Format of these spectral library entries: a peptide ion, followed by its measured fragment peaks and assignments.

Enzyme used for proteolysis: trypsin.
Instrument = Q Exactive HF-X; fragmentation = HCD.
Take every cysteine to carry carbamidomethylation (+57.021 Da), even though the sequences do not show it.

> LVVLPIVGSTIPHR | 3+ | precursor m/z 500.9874
120.083 | 103
129.104 | 34
171.152 | 30 int. VV-CO
175.122 | 128 y1
183.152 | 525 int. LP-CO
185.168 | 1000 a2
199.147 | 69 int. VV
199.182 | 34
203.106 | 51
205.122 | 41 y3^2
211.147 | 469 int. LP
213.163 | 713 b2
231.101 | 57
235.123 | 62 int. PH
310.217 | 186 int. VLP
312.233 | 277 b3
324.232 | 51 int. LPI
367.238 | 38 int. PIVG
392.209 | 31 y3-NH3
395.311 | 32
409.236 | 510 y3
409.284 | 35 int. VVLP
423.304 | 69 int. VLPI
425.316 | 62 b4
433.752 | 41 y8^2
522.317 | 44 y4
522.379 | 46
529.816 | 31 y10-H2O^2
537.313 | 42
538.822 | 493 y10^2
595.364 | 78 y11^2
623.368 | 102 y5
635.460 | 45 b6
650.396 | 31
710.404 | 112 y6
767.427 | 582 y7
770.412 | 72
866.496 | 553 y8
979.579 | 85 y9
1076.637 | 161 y10
Probability correct: 99%

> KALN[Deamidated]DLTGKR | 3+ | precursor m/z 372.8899
110.073 | 109
120.083 | 174
129.104 | 730
130.088 | 181
133.046 | 88
136.078 | 406
147.115 | 288
157.136 | 185
167.095 | 101
175.121 | 119 y1
183.152 | 193
193.106 | 91
195.090 | 453
211.147 | 215
226.159 | 205
231.149 | 128 y4^2
244.169 | 1000
264.912 | 123
270.126 | 90
282.923 | 148
287.691 | 135 y5^2
294.960 | 326
300.934 | 149
312.934 | 87
342.160 | 282
357.073 | 128
360.240 | 302 y3
367.213 | 160 p-NH3^3
401.150 | 106
407.175 | 384
407.234 | 139
413.197 | 159
419.064 | 97
459.262 | 131 y8^2
461.291 | 324 y4
470.222 | 241
518.268 | 123
526.258 | 125 b5-NH3
543.286 | 95 b5
804.434 | 228 y7
Probability correct: 98%

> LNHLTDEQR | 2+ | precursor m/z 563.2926
102.057 | 140 Imm-E
110.073 | 511 Imm-H
175.122 | 143 y1
223.159 | 147 int. HL-CO
246.185 | 120
251.154 | 205 int. HL
252.113 | 137 int. NH
302.103 | 110
303.182 | 399 y2
312.171 | 216
347.187 | 140 b3-H2O
348.171 | 283 b3-NH3
365.198 | 593 b3
376.694 | 100
377.194 | 127
432.227 | 281 y3
440.723 | 136 y7-H2O^2
449.729 | 932 y7^2
457.258 | 424
480.718 | 119
489.726 | 127
498.239 | 123 y8-NH3^2
506.751 | 251 y8^2
545.775 | 235
547.275 | 335
554.781 | 374 p-NH3^2
623.334 | 112
646.349 | 217
648.303 | 1000 y5
717.388 | 328
718.391 | 336
743.388 | 110
761.389 | 844 y6
770.391 | 587
771.393 | 602
816.459 | 167
817.459 | 188
869.459 | 241
870.463 | 279
898.450 | 274 y7
Probability correct: 99%